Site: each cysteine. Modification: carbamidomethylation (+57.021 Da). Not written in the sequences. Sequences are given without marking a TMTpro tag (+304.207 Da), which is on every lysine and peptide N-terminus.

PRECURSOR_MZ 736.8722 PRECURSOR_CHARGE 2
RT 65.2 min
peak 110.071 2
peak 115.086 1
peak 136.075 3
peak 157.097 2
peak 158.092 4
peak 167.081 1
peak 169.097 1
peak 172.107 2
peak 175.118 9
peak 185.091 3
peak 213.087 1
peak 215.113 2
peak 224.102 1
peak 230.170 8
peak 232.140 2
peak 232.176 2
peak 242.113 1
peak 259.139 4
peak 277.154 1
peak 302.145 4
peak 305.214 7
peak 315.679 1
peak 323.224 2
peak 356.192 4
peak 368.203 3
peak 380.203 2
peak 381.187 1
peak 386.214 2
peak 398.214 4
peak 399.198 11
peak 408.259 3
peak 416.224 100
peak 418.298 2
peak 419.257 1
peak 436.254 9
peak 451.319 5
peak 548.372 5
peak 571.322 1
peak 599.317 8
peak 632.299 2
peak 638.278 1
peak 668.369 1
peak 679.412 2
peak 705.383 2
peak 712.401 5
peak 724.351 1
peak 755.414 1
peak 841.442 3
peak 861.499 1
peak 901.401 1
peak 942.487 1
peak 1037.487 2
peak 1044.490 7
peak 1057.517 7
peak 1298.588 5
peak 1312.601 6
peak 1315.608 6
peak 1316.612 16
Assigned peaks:
  175.118 y1
  232.140 y2
  416.224 y4
  632.299 y6
  1037.487 y9
  436.254 b1
  599.317 b2
  712.401 b3
  841.442 b4
  942.487 b5
  1057.517 b6
  158.092 y1-NH3
  215.113 y2-NH3
  302.145 y3-NH3
  398.214 y4-H2O
  399.198 y4-NH3
  408.259 a1
  571.322 a2
  157.097 internal PS-CO
  167.081 internal PS-H2O
  185.091 internal PS
  213.087 internal DP
  224.102 internal PSG-H2O
  242.113 internal PSG
  277.154 internal YL
  136.075 Y immonium
  305.214 tag ion
Peptide call: MYLETDPSGR - very high, 99%
PTMs: only the fixed ones
Chemical formula: C57[13C]7H102N14[15N]2O21S
Theoretical neutral mass: 1471.7302 Da
Mass error: -0.2 ppm
Bonds covered: 8 of 9
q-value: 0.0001
From protein: Scinderin (Scin, Q60604)

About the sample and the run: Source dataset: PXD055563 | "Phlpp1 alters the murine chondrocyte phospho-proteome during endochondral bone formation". Source species: Mus musculus. Conditions of this sample: material: chondrocytes; extract: total protein (unenriched); fraction: 12. Enzyme: trypsin. MS/MS acquired on Orbitrap Fusion Lumos.